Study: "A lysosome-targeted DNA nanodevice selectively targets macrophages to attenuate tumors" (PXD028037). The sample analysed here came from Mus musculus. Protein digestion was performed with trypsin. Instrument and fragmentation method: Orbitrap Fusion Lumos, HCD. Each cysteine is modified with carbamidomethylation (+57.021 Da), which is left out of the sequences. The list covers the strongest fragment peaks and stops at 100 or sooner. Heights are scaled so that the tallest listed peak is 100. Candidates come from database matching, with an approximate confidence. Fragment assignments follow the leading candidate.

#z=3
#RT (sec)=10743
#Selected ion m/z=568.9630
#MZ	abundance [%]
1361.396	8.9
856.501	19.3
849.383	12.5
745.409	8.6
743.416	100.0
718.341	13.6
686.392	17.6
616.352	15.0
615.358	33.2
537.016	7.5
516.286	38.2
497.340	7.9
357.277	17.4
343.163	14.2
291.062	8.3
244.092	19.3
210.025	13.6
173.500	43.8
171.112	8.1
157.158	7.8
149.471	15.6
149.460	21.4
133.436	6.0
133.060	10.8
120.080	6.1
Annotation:
  516.286 y4
  615.358 y5
  686.392 y6
  743.416 y7
  856.501 y8
  244.092 b2
  343.163 b3
  718.341 b6
  849.383 b7
  171.112 internal LG
  120.080 imm F
Rank 1: DQVLDFMLGAVNNIR
Estimated confidence: 0.99
Modifications: none; Precursor error: +0.4 ppm; Source protein: Polypeptide N-acetylgalactosaminyltransferase 6 (Galnt6, Q8C7U7); Protein positions: 51-65; Species: Mus musculus; Precursor neutral mass: 1703.867 Da; Residues whose order the peaks leave open: D1-Q2, L4-F6, N12-R15